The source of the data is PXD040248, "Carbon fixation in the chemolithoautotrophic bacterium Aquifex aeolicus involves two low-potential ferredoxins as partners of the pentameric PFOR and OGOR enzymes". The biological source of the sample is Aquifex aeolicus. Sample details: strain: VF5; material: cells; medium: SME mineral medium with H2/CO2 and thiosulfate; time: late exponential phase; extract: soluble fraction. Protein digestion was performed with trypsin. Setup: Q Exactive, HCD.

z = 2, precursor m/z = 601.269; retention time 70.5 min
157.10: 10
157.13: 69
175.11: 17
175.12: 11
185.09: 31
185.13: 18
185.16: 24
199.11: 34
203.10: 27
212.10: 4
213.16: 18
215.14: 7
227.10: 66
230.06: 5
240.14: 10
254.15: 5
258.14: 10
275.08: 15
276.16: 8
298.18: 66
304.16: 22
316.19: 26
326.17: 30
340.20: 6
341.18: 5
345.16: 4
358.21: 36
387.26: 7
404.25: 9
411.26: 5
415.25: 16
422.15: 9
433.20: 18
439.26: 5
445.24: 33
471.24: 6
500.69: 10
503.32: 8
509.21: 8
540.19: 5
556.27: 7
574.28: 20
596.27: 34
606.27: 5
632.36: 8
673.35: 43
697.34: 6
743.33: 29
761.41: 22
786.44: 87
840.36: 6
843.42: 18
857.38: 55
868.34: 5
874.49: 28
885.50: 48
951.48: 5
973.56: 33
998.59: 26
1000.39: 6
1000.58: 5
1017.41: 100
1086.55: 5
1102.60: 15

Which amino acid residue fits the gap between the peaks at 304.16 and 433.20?
Spacing 129.04 -> glutamate (E), residue mass 129.04.

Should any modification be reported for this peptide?
Reportable modification: yes; carbamidomethylation on C3.

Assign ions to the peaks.
157.13 a2, 175.12 y1, 185.13 b2, 304.16 y2, 345.16 b3, 422.15 internal C(+57.02)NF, 433.20 y3, 500.69 y7-NH3 2+, 509.21 y7 2+, 596.27 y4, 606.27 b5, 743.33 y5, 840.36 y6-NH3, 857.38 y6, 1017.41 y7

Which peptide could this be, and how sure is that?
{"AIC(+57.02)NFYEER": "99%"}
Another precursor seems to contribute: TTLVIVESPNK, 2+, precursor 600.84. Ions: 203.10 b2, 316.19 b3, 358.21 y3, 415.25 b4, 445.24 y4, 574.28 y5, 673.35 y6, 786.44 y7, 885.50 y8, 998.59 y9